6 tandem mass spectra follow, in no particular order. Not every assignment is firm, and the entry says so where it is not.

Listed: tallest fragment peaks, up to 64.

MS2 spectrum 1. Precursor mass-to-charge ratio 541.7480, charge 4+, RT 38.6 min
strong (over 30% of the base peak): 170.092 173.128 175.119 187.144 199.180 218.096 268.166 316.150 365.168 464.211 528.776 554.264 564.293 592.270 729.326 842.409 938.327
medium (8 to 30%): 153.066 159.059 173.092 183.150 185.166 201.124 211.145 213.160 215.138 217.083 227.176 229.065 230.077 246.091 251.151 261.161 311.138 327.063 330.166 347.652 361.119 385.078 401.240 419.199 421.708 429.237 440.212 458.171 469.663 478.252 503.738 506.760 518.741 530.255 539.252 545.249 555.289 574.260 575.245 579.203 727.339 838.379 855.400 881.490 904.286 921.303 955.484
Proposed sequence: NMDPLNDNVATLLHQSSDR, carrying an aluminium ion in place of three protons (+23.958 Da) at an undetermined site
How sure: good, 90%
Other candidates: n/a
From protein: Myosin-10 (MYH10, P35580)
Annotated peaks:
175.12	y1
464.21	y4
592.27	y5
729.33	y6
365.17	y6++
842.41	y7
421.71	y7++
478.25	y8++
528.78	y9++
564.29	y10++
246.09	b2
361.12	b3
458.17	b4
938.33	b8
574.26	y5-H2O
575.25	y5-NH3
555.29	y10-H2O++
229.07	b2-NH3
921.30	b8-NH3
218.10	a2
173.09	int. AT
183.15	int. PL-CO
187.14	int. TL-CO
199.18	int. LL-CO
211.15	int. PL
215.14	int. TL
227.18	int. LL
251.15	int. LH
440.21	int. DPLN

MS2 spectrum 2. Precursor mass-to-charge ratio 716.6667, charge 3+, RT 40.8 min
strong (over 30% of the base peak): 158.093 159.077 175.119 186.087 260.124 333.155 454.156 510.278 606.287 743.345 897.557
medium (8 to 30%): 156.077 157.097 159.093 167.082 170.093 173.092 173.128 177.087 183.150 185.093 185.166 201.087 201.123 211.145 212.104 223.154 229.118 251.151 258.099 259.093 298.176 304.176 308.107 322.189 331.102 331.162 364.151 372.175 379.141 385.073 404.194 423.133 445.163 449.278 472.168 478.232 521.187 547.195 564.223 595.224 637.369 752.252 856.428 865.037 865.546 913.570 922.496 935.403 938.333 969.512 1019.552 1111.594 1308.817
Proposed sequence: NMDPLNDNVAALLHQSTDR with an aluminium ion in place of three protons (+23.958 Da) (unlocalised)
How sure: good, 90%
Other candidates: n/a
From protein: Myosin-14 (MYH14, Q7Z406)
Annotated peaks:
175.12	y1
478.23	y4
606.29	y5
743.35	y6
372.18	y6++
856.43	y7
969.51	y8
1111.59	y10
385.07	b3
595.22	b5
938.33	b8
158.09	y1-NH3

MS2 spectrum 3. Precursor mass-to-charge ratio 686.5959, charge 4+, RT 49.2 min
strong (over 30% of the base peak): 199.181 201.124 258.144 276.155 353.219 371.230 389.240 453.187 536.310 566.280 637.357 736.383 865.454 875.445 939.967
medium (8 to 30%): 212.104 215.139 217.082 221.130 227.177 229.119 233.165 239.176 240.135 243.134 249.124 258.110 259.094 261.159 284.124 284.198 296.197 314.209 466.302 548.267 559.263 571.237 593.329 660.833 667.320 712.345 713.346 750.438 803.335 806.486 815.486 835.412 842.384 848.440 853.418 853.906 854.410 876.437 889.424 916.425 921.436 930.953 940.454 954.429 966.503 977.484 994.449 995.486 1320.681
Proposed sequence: GIISILDEEC(cam)LRPGEATDLTFLEK plus an aluminium ion in place of three protons (+23.958 Da), site not determined
How sure: good, 90%
Other candidates: n/a
From protein: Unconventional myosin-Ic (MYO1C, O00159)
Annotated peaks:
276.16	y2
389.24	y3
536.31	y4
637.36	y5
750.44	y6
966.50	y8
1320.68	y12
660.83	y12++
875.45	y15++
939.97	y16++
284.20	b3
371.23	b4
736.38	b7
712.35	b12++
853.91	b15++
889.42	b16++
258.14	y2-H2O
848.44	y7-NH3
995.49	y17-H2O++
353.22	b4-H2O
466.30	b5-H2O
930.95	b17-H2O++
199.18	int. II-CO
201.12	int. IS
215.14	int. LT
217.08	int. TD
221.13	int. TF-CO
227.18	int. II
229.12	int. DL
233.17	int. FL-CO
243.13	int. LE
249.12	int. TF
258.11	int. GEA
259.09	int. EE
261.16	int. FL
284.12	int. PGE
296.20	int. IIS-H2O
314.21	int. IIS
559.26	int. EC(cam)LR
571.24	int. PGEATD
854.41	b15++ isotope

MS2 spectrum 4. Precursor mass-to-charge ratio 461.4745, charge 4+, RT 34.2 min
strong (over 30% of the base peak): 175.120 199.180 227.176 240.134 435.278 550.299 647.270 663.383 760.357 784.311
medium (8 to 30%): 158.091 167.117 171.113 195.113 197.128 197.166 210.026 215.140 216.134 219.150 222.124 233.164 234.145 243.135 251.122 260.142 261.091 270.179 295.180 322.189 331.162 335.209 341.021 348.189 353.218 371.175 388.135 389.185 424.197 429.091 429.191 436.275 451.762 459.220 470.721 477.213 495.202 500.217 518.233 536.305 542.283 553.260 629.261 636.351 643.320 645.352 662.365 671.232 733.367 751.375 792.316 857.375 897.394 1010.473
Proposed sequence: KMEEEILLLEDQNSK with an aluminium ion in place of three protons (+23.958 Da); the site is not settled
How sure: good, 90%
Other candidates: n/a
From protein: Myosin-10 (MYH10, P35580)
Annotated peaks:
234.15	y2
348.19	y3
260.14	b2
389.19	b3
518.23	b4
671.23	b5
784.31	b6
897.39	b7
1010.47	b8
216.13	y2-H2O
331.16	y3-NH3
459.22	y4-NH3
371.18	b3-H2O
500.22	b4-H2O

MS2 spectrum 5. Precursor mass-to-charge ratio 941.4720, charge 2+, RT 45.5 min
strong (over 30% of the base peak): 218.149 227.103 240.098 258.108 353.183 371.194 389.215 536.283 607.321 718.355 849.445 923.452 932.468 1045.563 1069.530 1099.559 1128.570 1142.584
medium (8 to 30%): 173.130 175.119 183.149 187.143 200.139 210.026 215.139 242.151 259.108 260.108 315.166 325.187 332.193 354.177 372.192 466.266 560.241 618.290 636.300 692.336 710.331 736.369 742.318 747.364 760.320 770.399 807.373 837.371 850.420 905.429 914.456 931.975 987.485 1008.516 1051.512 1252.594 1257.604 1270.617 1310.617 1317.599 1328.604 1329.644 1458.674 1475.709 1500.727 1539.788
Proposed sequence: no confident match

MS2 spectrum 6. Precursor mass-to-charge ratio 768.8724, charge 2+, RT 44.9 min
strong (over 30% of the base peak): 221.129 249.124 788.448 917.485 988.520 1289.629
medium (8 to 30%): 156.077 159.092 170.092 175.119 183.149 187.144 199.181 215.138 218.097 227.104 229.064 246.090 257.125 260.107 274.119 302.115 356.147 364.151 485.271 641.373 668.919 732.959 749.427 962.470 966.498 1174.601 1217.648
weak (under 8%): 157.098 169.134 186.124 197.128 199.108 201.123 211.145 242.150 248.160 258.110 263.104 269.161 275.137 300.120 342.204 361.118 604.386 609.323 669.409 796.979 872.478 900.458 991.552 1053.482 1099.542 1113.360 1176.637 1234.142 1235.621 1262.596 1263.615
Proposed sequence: NMDPLNDNVAALLH
How sure: fair, 70%
Other candidates: n/a
Annotated peaks:
156.08	y1
269.16	y2
966.50	y9
1176.64	y11
246.09	b2
361.12	b3
229.06	b2-NH3
218.10	a2

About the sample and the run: Species sampled: Homo sapiens. The sample: strain: HEK293T; material: cells; genotype: overexpression of GFP-USF2; treatment: GFP-Trap pull-down (bait GFP-USF2); extract: GFP-Trap eluate. Cleavage enzyme: trypsin. MS/MS on Orbitrap Exploris 240, fragmentation by HCD.